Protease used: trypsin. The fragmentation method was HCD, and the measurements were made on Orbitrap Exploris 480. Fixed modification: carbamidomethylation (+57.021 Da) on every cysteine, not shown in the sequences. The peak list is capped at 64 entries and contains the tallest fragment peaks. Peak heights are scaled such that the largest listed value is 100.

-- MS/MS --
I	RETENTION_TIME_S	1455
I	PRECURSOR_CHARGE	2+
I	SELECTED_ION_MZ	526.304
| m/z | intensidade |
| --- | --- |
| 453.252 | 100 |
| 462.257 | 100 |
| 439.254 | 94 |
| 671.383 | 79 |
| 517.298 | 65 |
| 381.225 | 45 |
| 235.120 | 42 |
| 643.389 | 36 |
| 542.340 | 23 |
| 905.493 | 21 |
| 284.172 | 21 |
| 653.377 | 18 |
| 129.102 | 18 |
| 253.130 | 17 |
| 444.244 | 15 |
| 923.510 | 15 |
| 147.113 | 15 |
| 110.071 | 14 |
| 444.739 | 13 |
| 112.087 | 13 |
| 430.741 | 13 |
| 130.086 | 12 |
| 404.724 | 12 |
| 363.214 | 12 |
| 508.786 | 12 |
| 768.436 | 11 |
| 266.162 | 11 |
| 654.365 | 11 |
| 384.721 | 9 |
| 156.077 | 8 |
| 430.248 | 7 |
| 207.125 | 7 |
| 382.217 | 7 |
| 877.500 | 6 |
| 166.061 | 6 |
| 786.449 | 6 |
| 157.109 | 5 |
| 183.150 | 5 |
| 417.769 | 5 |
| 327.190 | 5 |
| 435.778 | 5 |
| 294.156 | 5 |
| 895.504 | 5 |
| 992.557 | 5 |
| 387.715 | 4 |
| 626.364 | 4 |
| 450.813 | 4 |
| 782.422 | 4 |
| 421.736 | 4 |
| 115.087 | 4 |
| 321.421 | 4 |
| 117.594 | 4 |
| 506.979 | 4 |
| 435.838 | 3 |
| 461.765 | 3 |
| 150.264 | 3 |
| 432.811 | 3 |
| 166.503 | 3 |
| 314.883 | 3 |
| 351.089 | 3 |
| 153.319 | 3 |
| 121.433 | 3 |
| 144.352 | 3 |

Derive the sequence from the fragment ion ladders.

Precursor m/z = 526.304, charge = 2+, neutral mass = 1050.593 Da.

y series, read from the C-terminus, starting from water plus a proton (19.018):
y1 147.113: +128.095 = K
y2 284.172: +137.059 = H
y3 381.225: +97.053 = P
y 782.422: +401.197 = an unread stretch
y 895.504: +113.082 = L/I
Step from the final y ion to the whole peptide (MH+): 156.10 = R

b-ion ladder, read starting at the N-terminus, from a single proton (1.007):
b 542.340: +541.333 = an unread stretch
b 671.383: +129.043 = E
b 768.436: +97.053 = P
b 905.493: +137.057 = H
What is left from the last b ion to MH+ less water: 128.10 = K

Given the precursor mass, the b ion at 542.340 and the y ion at 782.422 break bonds that are 272.15 apart: an unread stretch

Together the steps give RL[272.15]EPHK, with each open stretch written as its mass. I and L are not distinguished.

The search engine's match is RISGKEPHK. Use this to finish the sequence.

The gap of 272.15 is SGK, calculated 272.148.
Total: 1050.593 Da calculated, 1050.593 Da from the precursor.

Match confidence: 0.99
Labelled peaks: 147.113: y1 +K, 284.172: y2 +H, 381.225: y3 +P, 782.422: y7, 895.504: y8 +I, 542.340: b5, 671.383: b6 +E, 768.436: b7 +P, 384.721: b7++, 905.493: b8 +H, 453.252: b8++, 129.102: y1-H2O, 130.086: y1-NH3, 266.162: y2-H2O, 363.214: y3-H2O, 653.377: b6-H2O, 327.190: b6-H2O++, 444.244: b8-H2O++, 444.739: b8-NH3++, 643.389: a6, 877.500: a8, 517.298: prec-H2O++, 207.125: int. PH-CO, 235.120: int. PH, 110.071: immonium H, 112.087: immonium R-NH3